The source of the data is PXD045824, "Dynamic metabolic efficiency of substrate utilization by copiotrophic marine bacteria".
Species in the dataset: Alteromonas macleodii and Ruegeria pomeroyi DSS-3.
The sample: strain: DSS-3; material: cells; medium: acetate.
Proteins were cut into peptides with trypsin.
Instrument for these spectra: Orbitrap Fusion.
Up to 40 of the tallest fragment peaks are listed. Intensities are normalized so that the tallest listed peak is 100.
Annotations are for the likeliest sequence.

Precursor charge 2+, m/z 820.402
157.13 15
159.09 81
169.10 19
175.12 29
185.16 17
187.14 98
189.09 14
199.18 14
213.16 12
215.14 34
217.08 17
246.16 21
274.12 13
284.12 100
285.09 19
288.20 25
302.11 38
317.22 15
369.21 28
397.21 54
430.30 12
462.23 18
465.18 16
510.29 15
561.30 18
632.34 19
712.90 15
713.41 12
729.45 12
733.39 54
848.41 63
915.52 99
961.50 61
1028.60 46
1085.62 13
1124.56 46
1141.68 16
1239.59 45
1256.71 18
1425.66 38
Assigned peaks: [(175.12, "y1 +R"), (246.16, "y2 +A"), (462.23, "y4 +SE"), (561.30, "y5 +V"), (632.34, "y6 +A"), (733.39, "y7 +T"), (848.41, "y8 +D"), (961.50, "y9 +L"), (1124.56, "y10 +Y"), (1239.59, "y11 +D"), (1425.66, "y12 +W"), (215.14, "b2 +TI"), (187.14, "a2"), (274.12, "internal WD-CO"), (302.11, "internal WD"), (465.18, "internal WDY"), (159.09, "immonium W")]
Best candidate: TIWDYLDTAVSEAR 99%
Modifications: none | Chemical formula: C73H110N18O25 | Calculated monoisotopic mass: 1638.7890 Da | Share of listed intensity explained: 53% | Bonds covered: 11 of 13 | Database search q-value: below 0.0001 | Protein match: Peptidoglycan binding domain protein (SPO3488, Q5LMS4) | Protein positions: 99-112
Probably co-isolated: SEPADLIGEIDALGIK, charge 2, m/z 820.94; its peaks: b2 217.08, y3 317.22, y4 430.30, y7 729.45, y9 915.52, y10 1028.60, y11 1141.68, y12 1256.71